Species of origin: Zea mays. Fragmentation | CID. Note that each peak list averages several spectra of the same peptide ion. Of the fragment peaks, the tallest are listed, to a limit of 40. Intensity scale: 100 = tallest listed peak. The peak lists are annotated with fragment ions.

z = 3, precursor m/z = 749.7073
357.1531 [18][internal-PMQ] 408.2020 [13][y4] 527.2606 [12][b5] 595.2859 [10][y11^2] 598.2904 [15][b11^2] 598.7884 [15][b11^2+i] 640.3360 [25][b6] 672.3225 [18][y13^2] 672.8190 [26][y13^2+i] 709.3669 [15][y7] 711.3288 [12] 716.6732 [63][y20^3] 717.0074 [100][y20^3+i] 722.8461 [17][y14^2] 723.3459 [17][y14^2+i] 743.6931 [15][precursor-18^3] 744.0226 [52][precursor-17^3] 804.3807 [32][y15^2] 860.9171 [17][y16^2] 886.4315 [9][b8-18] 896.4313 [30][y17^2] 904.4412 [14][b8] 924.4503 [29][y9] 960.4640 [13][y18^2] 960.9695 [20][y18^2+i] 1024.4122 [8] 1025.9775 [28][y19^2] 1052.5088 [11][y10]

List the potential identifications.
- VPMQALYTPGHQSQTSLSSSK (0.99)